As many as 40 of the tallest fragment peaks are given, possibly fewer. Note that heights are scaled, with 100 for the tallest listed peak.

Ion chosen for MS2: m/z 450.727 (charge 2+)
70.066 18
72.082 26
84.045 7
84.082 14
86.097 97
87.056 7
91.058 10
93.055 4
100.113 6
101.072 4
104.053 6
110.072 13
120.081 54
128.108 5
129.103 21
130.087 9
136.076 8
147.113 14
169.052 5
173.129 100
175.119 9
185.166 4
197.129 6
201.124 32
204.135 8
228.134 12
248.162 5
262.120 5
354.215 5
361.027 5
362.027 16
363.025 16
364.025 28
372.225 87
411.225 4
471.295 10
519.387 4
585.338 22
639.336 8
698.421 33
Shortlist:
1. FNIDYTK - 0.95
Calculated monoisotopic mass: 899.4389 Da
Explained intensity: 33%
Bond coverage: 4 of 6
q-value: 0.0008
Taxon: Enterobacter cloacae
Stretches of unproven order: F1-N2, I3-D4
Peak identities: [(84.08, "immonium K-NH3"), (86.10, "immonium L/I"), (87.06, "immonium N"), (120.08, "immonium F"), (129.10, "y1-H2O"), (130.09, "y1-NH3"), (136.08, "immonium Y"), (147.11, "y1"), (248.16, "y2"), (262.12, "b2"), (411.23, "y3"), (639.34, "y5")]

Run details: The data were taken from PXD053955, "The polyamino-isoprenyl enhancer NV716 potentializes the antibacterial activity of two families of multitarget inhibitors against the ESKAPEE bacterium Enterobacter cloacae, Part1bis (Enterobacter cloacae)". The biological material was derived from Enterobacter cloacae. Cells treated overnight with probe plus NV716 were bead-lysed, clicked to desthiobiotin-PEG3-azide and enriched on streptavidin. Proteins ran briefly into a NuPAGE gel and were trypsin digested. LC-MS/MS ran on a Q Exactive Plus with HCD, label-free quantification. The sample: strain: ATCC 23355; material: cell lysate; extract: streptavidin enrichment of click-labelled proteins. enzyme=trypsin. MS/MS acquired on Q Exactive Plus. Fragment peaks have been charge-reduced to 1+ wherever their charge could be determined.